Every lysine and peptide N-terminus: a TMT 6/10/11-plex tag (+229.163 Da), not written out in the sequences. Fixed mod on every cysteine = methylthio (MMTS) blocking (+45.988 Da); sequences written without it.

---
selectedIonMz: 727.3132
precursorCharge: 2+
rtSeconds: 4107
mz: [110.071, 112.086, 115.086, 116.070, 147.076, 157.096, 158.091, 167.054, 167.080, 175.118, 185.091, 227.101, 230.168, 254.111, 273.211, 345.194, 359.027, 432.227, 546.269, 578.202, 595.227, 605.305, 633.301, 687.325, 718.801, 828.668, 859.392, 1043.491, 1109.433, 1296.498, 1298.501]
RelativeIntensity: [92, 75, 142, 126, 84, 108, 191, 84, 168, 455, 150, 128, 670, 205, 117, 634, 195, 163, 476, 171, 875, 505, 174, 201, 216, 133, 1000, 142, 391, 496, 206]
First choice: DSNSPEPSSCR (0.99)
Molecular formula: C53[13C]4H93N16[15N]O23S2
Explained intensity: 76%
Precursor neutral mass: 1452.612 Da
Order taken from the database: P5-E6, P7-S8, S9-C10
Marked peaks: 175.118 (y1) | 595.227 (y5) | 1109.433 (y10) | 345.194 (b1) | 432.227 (b2) | 546.269 (b3) | 633.301 (b4) | 859.392 (b6) | 1043.491 (b8) | 158.091 (y1-NH3) | 578.202 (y5-NH3) | 605.305 (a4) | 718.801 (precursor-NH3 2+) | 157.096 (SP-CO internal) | 167.080 (SP-H2O internal) | 185.091 (SP internal) | 227.101 (PE internal) | 112.086 (imm(R-NH3)) | 230.168 (cleaved tag)

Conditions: Species in the dataset: Mus musculus and Rattus norvegicus. The study asks how soluble guanylyl cyclase (GC1) alpha subunit transfers nitrosothiols to other proteins (transnitrosation) under oxidative stress, including to oxidized thioredoxin 1 and RhoA. Cysteine S-nitrosation targets were identified by TMT-labelled quantitative proteomics with biotin-switch enrichment of modified peptides. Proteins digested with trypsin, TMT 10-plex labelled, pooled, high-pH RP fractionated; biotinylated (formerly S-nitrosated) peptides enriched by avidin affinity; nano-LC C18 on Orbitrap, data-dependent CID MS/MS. Digestion protease: trypsin. Source instrument: Q Exactive HF.